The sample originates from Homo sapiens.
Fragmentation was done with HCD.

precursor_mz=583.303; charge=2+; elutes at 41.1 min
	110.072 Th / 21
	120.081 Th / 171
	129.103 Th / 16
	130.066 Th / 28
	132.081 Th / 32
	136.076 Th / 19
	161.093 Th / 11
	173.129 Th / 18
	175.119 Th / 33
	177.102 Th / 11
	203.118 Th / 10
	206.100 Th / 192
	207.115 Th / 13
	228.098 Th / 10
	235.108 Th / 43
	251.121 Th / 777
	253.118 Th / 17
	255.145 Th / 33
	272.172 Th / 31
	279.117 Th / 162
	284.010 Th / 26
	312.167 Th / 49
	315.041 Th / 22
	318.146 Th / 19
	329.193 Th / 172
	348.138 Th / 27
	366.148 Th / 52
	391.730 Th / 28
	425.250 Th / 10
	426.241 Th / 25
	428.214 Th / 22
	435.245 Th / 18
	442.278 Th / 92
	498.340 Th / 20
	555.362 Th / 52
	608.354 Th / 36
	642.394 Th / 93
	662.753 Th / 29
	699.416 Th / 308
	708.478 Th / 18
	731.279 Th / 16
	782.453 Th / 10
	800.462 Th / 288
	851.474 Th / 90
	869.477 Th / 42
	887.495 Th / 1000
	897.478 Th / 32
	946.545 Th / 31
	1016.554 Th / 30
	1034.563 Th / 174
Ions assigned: 120.08 = F immonium | 175.12 = y1 | 235.11 = int FS | 251.12 = a2 | 255.15 = y2-17 | 272.17 = y2 | 279.12 = b2 | 312.17 = y3-17 | 329.19 = y3 | 348.14 = b3-18 | 366.15 = b3 | 391.73 = y8-18(2+) | 425.25 = y4-17 | 435.25 = y9-18(2+) | 442.28 = y4 | 555.36 = y5 | 642.39 = y6 | 699.42 = y7 | 782.45 = y8-18 | 800.46 = y8 | 869.48 = y9-18 | 887.50 = y9 | 1016.55 = y10-18 | 1034.56 = y10
Sequence: MFSTGSLIGPR (confidence 99%)
Mods: none | Intensity explained: 82% | Cleavages seen: 10 of 10 | Source protein: Lipase member H (LIPH, Q8WWY8) | Location: 395-405 | Protein's organism: Homo sapiens | Precursor neutral mass: 1164.591 Da | Residues whose order the peaks leave open: none